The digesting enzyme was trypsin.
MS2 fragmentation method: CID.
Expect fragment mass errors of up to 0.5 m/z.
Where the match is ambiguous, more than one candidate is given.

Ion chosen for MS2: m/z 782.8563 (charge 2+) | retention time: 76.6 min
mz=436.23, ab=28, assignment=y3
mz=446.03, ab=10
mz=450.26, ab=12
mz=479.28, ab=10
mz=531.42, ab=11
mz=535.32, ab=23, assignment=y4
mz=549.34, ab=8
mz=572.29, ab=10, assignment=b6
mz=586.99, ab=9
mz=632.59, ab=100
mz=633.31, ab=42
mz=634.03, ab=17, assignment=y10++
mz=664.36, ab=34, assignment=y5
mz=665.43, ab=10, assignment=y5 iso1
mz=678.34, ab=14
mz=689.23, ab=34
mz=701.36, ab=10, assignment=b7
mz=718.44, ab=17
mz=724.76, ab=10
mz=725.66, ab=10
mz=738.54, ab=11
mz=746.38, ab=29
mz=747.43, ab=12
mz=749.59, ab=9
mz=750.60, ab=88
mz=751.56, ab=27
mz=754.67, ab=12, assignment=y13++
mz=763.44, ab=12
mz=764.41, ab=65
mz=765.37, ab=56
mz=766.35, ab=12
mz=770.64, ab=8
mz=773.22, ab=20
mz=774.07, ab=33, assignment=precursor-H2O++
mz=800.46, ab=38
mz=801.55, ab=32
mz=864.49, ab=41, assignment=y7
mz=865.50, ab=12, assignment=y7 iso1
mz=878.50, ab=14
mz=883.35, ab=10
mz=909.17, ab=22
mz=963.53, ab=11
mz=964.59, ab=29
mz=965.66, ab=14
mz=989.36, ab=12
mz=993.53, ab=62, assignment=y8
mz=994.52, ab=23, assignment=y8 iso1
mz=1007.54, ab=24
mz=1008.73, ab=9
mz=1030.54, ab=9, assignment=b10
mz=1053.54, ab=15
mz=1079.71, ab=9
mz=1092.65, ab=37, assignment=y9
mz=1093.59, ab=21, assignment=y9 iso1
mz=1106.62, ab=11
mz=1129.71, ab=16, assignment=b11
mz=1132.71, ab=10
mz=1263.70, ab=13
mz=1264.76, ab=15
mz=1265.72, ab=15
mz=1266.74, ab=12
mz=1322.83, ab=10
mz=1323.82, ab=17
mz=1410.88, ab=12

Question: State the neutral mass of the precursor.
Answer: 1563.698 Da, i.e. (m/z − 1.00728) × 2.

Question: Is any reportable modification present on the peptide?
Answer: Reportable modification: yes; propionamide on C5 and carbamidomethylation on C13.

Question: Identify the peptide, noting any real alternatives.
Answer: GPSGC(pam)VESLEVTC(cam)R
Certainty: 90%
Other contenders: nothing close